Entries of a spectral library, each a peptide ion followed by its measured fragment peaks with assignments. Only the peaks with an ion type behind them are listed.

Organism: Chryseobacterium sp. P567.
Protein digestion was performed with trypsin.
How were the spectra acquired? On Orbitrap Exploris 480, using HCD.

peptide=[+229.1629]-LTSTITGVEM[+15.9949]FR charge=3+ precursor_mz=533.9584
    120.081|4 (immonium F)
    157.097|4 (internal-GV)
    158.092|3 (y1-17)
    159.076|8 (internal-TG)
    175.119|11 (y1)
    187.144|3 (internal-TI-28)
    197.128|2 (internal-TI-18)
    215.139|4 (internal-TI)
    230.170|7 (intact tag)
    258.145|2 (internal-TGV)
    305.161|6 (y2-17)
    315.260|4 (a1)
    322.188|7 (y2)
    343.254|13 (b1)
    349.171|3 (y5^2)
    405.224|9 (y3-64)
    444.302|14 (b2)
    469.223|9 (y3)
    503.339|5 (a3)
    513.323|18 (b3-18)
    531.334|31 (b3)
    580.254|2 (y4-18)
    598.265|30 (y4)
    604.386|24 (a4)
    614.371|53 (b4-18)
    632.381|100 (b4)
    633.333|11 (y5-64)
    690.357|55 (y6-64)
    697.334|11 (y5)
    717.471|8 (a5)
    727.455|8 (b5-18)
    745.466|19 (b5)
    754.355|30 (y6)
    791.404|54 (y7-64)
    846.514|4 (b6)
    855.402|23 (y7)
    885.523|3 (b7-18)
    903.535|8 (b7)
Match probability: 99%

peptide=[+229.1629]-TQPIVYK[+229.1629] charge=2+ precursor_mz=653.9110
    183.149|5 (internal-PI-28)
    211.144|5 (internal-PI)
    230.170|68 (intact tag)
    303.223|12 (a1)
    310.212|4 (internal-PIV)
    331.218|46 (b1)
    376.276|30 (y1)
    431.281|20 (a2)
    441.266|12 (b2-18)
    459.276|69 (b2)
    539.339|49 (y2)
    556.328|5 (b3)
    638.407|36 (y3)
    641.418|12 (a4)
    644.907|11 (prec-18^2)
    645.399|10 (prec-17^2)
    669.413|26 (b4)
    734.461|2 (y4-17)
    740.485|7 (a5)
    751.491|9 (y4)
    768.481|28 (b5)
    848.543|100 (y5)
    903.548|3 (a6)
    931.545|12 (b6)
    959.577|12 (y6-17)
    976.602|14 (y6)
Match probability: 99%

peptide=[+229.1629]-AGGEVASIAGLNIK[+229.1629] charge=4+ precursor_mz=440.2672
    143.118|6 (internal-VA-28)
    171.113|2 (internal-VA)
    173.128|12 (internal-SI-28)
    183.113|3 (internal-SI-18)
    185.128|2 (internal-IA)
    200.139|5 (internal-LN-28)
    201.123|6 (internal-SI)
    228.134|4 (internal-LN)
    230.170|17 (intact tag)
    242.150|5 (internal-IAG)
    254.150|6 (internal-ASI-18)
    272.160|3 (internal-ASI)
    301.207|3 (b1)
    329.182|2 (internal-SIAG)
    358.229|2 (b2)
    376.276|100 (y1)
    415.250|14 (b3)
    489.360|29 (y2)
    516.298|17 (a4)
    544.293|67 (b4)
    586.377|11 (y3-17)
    603.402|18 (y3)
    615.367|7 (a5)
    643.361|26 (b5)
    714.398|8 (b6)
    716.489|2 (y4)
    756.482|4 (y5-17)
    773.508|7 (y5)
    783.419|15 (b7-18)
    801.429|11 (b7)
    827.519|2 (y6-17)
    844.544|6 (y6)
    1042.574|4 (b10)
Match probability: 99%

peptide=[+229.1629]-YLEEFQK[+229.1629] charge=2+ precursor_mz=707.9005
    120.081|9 (immonium F)
    136.075|9 (immonium Y)
    230.170|100 (intact tag)
    365.238|10 (a1)
    376.275|64 (y1)
    393.233|22 (b1)
    504.333|10 (y2)
    506.317|12 (b2)
    635.358|13 (b3)
    651.404|12 (y3)
    698.900|8 (prec-18^2)
    764.400|17 (b4)
    780.444|12 (y4)
    909.485|12 (y5)
    911.469|10 (b5)
    1022.568|17 (y6)
Match probability: 99%

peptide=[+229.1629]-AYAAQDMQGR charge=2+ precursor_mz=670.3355
    112.087|10 (immonium R-17)
    158.092|16 (y1-17)
    175.119|29 (y1)
    230.170|83 (intact tag)
    232.140|7 (y2)
    260.106|7 (internal-MQ)
    273.212|30 (a1)
    301.207|57 (b1)
    315.130|5 (internal-AQD)
    343.172|7 (y3-17)
    360.199|4 (y3)
    436.276|10 (a2)
    464.271|26 (b2)
    474.213|4 (y4-17)
    491.239|98 (y4)
    507.311|7 (a3)
    535.308|33 (b3)
    589.239|5 (y5-17)
    606.270|6 (y5)
    606.345|28 (b4)
    661.333|8 (prec-18^2)
    734.323|7 (y6)
    734.405|12 (b5)
    805.360|22 (y7)
    832.404|7 (b6-17)
    849.428|100 (b6)
    876.397|24 (y8)
    980.470|21 (b7)
    1039.460|39 (y9)
    1108.528|4 (b8)
Match probability: 99%

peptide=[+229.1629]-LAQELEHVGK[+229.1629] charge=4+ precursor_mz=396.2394
    110.071|49 (immonium H)
    209.140|12 (internal-HV-28)
    215.139|5 (internal-EL-28)
    230.170|37 (intact tag)
    237.134|9 (internal-HV)
    239.114|2 (internal-EH-28)
    243.134|3 (internal-EL)
    249.098|15 (internal-EH-18)
    267.109|14 (internal-EH)
    315.259|23 (a1)
    335.216|30 (y4^2)
    343.254|83 (b1)
    348.167|2 (internal-EHV-18)
    362.183|2 (internal-LEH-18)
    366.177|4 (internal-EHV)
    376.276|9 (y1)
    380.193|10 (internal-LEH)
    386.296|8 (a2)
    390.732|9 (y5-18^2)
    399.737|8 (y5^2)
    414.291|54 (b2)
    433.297|100 (y2)
    456.279|8 (y6^2)
    479.262|2 (internal-LEHV)
    509.235|4 (internal-ELEH)
    511.795|9 (y7-18^2)
    514.355|3 (a3)
    520.800|6 (y7^2)
    525.323|2 (b3-17)
    532.365|62 (y3)
    542.350|17 (b3)
    576.317|8 (y8-17^2)
    654.365|3 (b4-17)
    669.424|10 (y4)
    671.391|5 (b4)
Match probability: 99%